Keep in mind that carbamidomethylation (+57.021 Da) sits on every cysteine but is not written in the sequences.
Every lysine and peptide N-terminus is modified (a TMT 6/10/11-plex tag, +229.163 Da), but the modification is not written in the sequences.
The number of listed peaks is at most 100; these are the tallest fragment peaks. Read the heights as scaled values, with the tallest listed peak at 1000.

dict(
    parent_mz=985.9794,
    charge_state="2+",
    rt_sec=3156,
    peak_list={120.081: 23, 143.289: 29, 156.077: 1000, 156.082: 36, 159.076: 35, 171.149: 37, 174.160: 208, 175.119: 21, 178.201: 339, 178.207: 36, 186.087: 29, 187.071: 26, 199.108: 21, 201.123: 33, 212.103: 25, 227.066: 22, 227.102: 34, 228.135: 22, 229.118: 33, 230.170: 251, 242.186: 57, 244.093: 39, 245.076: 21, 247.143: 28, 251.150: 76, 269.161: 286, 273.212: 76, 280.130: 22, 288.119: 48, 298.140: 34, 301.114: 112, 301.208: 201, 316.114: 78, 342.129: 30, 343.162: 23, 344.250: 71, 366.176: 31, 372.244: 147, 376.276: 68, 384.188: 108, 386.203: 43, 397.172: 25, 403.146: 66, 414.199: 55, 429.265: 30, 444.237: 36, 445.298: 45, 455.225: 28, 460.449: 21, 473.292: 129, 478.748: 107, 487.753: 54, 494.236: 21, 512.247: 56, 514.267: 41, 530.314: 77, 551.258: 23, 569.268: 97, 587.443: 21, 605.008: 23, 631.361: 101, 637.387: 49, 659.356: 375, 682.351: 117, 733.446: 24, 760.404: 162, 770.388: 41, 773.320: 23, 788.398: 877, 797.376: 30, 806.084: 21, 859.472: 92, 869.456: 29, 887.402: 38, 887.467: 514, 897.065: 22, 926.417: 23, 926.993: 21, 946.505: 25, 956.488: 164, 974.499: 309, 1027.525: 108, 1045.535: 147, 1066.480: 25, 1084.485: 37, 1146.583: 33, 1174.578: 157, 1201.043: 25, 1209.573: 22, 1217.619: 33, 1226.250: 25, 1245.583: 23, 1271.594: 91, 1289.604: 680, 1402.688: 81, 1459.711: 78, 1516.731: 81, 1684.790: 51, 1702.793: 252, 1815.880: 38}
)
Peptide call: AATGEEVSAEDLGGADLH, 99%
Modifications: only the fixed ones | Formula: C79[13C]4H132N21[15N]O33 | Calculated monoisotopic mass: 1969.9432 Da | Share of listed intensity explained: 81% | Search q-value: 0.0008 | Source protein: Methylcrotonoyl-CoA carboxylase beta chain, mitochondrial (Mccc2, Q3ULD5) | Neutral mass: 1969.944 Da | Order not shown by the fragments: none
Annotation:
y1 156.08
int TG 159.08
int GGA 186.09
int GE 187.07
int EV-CO 201.12
int ED-H2O 227.07
int LGG 228.14
int EV 229.12
whole tag 230.17
int GAD 244.09
int ED 245.08
y2-H2O 251.15
y2 269.16
a1 273.21
int TGE 288.12
int GGAD 301.11
b1 301.21
int GEE 316.11
int DLGG 343.16
a2 344.25
y3-H2O 366.18
b2 372.24
y3 384.19
int SAED 403.15
a3 445.30
y4 455.23
b3 473.29
y5-H2O 494.24
y5 512.25
b4 530.31
y6-H2O 551.26
y6 569.27
a5 631.36
b5 659.36
y7 682.35
a6 760.40
b6-H2O 770.39
b6 788.40
y8 797.38
a7 859.47
b7-H2O 869.46
b7 887.47
y9 926.42
a8 946.51
b8-H2O 956.49
b8 974.50
b9-H2O 1027.53
b9 1045.54
y11-H2O 1066.48
y11 1084.49
a10 1146.58
b10 1174.58
b11-H2O 1271.59
b11 1289.60
b12 1402.69
b13 1459.71
b14 1516.73
b16-H2O 1684.79
b16 1702.79
b17 1815.88

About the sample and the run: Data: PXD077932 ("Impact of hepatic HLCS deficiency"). Derived from Mus musculus. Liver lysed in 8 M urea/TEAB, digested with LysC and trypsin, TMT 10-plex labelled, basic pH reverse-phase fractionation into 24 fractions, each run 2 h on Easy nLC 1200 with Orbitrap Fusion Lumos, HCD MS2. Sample conditions: run type: fraction series; material: liver; genotype: Hlcs floxed; time: 24 h fasted; tmt mix: eGFP-injected control and iCre-injected Hlcs liver knockout; fraction: 14. The peptides come from proteins digested with trypsin. Measured on Orbitrap Fusion Lumos (HCD).